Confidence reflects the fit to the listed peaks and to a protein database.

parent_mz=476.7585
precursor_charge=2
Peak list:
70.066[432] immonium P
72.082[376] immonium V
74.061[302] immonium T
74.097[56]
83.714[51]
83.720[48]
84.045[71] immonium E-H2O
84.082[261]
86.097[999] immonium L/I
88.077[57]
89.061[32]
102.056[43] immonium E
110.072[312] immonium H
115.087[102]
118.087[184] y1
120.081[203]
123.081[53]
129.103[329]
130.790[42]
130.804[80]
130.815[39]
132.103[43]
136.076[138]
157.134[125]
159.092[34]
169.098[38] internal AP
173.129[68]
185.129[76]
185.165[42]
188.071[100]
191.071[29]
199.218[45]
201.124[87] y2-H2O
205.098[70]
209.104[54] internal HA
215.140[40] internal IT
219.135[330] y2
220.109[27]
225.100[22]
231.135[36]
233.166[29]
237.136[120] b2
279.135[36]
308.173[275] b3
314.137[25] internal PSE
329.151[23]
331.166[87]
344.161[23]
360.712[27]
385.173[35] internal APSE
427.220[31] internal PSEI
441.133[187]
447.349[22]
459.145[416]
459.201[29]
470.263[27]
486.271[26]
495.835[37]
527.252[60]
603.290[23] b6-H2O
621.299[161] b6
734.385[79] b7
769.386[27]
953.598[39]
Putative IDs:
1. VHAPSEITV [0.99]
Mods: none
Molecular formula: C42H69N11O14
Theoretical neutral mass: 951.5025 Da
Precursor error: -0.1 ppm
Explained intensity: 55%
Taxon: Homo sapiens
Order taken from the database: V1-H2, P4-E6

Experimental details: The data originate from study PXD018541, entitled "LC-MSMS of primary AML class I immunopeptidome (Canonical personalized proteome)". Biological source: Homo sapiens. No digest: the peptides were measured without adding a protease. Spectrometer: Q Exactive HF.